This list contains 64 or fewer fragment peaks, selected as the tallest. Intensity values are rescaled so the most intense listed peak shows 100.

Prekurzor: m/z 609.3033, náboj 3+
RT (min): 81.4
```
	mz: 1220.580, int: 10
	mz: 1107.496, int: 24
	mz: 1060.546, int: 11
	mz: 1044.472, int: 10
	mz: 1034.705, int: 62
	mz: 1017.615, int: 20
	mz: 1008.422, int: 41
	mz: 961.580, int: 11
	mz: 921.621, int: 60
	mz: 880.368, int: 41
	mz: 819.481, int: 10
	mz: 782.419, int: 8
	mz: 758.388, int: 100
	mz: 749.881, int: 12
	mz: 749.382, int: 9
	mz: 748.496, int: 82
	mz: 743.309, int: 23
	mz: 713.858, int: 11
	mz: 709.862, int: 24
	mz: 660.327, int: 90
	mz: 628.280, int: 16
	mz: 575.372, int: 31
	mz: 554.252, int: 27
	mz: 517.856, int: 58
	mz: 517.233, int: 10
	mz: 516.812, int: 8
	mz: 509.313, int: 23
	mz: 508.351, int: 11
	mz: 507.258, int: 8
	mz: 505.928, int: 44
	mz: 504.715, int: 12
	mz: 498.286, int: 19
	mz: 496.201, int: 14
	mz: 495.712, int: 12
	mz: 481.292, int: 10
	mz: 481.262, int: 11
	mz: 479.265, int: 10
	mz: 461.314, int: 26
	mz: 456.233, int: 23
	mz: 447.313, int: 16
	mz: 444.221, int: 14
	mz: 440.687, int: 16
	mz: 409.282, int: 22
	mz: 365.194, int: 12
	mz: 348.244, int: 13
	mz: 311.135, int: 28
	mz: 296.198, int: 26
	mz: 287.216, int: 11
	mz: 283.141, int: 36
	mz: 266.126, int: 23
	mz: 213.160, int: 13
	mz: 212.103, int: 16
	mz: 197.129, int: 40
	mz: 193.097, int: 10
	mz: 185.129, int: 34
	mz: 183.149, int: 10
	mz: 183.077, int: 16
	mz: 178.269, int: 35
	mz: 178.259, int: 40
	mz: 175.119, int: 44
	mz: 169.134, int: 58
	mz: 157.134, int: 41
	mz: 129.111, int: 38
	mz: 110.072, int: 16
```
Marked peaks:
ion	m/z
y1	175.119
y4	456.233
y6	628.280
y7	743.309
y8	880.368
y8^2	440.687
y9	1008.422
y9^2	504.715
y10	1107.496
y10^2	554.252
y11	1220.580
y12^2	660.327
y13^2	709.862
y14^2	758.388
b2	183.077
b4	311.135
b6	507.258
y9-H2O^2	495.712
y9-NH3^2	496.201
y14-H2O^2	749.382
y14-NH3^2	749.881
a3	212.103
a4	283.141
a6	479.265
internal PVV	296.198
internal VQH	365.194
internal PVVL	409.282
internal PVVLV	508.351
immonium H	110.072
Sequences that fit:
1. (pyro)-QAGAPVVLVQHDGDSGHR (confidence 99%)
Modifications: cyclisation to pyroglutamate on the N-terminus
Molecular formula: C77H120N26O26
Theoretical neutral mass: 1824.8867 Da
Precursor mass error: +0.7 ppm
Cleavages seen: 12 of 17
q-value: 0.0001
Protein match: Probable isochorismatase protein (RHE_CH02341, Q2K7R5)
Organism: Rhizobium etli
Order not fixed by the main ion series: Q1-A2, G3-A4, G13-D14, S15-H17

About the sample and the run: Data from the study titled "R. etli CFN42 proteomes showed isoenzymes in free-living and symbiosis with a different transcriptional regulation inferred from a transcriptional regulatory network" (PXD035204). The sample under study is from Rhizobium etli CFN 42. Cleaved with trypsin. Spectra were acquired by HCD fragmentation; the instrument was LTQ.